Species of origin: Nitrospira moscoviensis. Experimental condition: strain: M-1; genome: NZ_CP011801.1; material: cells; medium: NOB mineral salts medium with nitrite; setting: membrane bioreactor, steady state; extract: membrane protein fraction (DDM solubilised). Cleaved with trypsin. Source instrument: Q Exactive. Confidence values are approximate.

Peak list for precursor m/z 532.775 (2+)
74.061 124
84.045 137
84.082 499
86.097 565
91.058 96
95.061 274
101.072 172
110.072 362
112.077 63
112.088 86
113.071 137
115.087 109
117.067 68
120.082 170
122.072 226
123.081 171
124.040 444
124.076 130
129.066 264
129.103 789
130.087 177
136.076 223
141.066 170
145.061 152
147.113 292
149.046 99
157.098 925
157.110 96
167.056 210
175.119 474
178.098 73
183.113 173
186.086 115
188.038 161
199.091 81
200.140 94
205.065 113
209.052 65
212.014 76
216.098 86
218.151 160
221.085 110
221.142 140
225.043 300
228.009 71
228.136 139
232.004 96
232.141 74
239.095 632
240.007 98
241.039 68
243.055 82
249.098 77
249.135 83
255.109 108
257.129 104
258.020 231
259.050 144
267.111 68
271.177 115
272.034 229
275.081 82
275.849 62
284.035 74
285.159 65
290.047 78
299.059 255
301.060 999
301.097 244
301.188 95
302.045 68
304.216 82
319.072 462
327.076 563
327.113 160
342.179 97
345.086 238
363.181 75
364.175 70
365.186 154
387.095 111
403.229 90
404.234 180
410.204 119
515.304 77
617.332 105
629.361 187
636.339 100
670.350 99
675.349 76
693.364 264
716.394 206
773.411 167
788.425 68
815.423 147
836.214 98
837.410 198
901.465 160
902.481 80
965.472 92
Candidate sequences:
1) VGAGSGGTLM(+15.99)AK	0.99
PTMs: oxidation on M10
Elemental formula: C43H77N13O16S
Calculated mass: 1063.5332 Da
Backbone bonds with an ion: 9 of 11
Species: Nitrospira moscoviensis
Identified fragments:
imm. T 74.06
imm. K-NH3 84.08
imm. L/I 86.10
a2 129.10
y1-NH3 130.09
y1 147.11
b2 157.10
int GAG 186.09
a3 200.14
int AGS 216.10
y2 218.15
b3 228.14
b4 285.16
y3-CH4SO 301.19
y3 365.19
y9-H2O^2+ 410.20
y7-CH4SO 629.36
y6 636.34
y7-H2O 675.35
y7 693.36
y8-CH4SO 716.39
y9 837.41
y11 965.47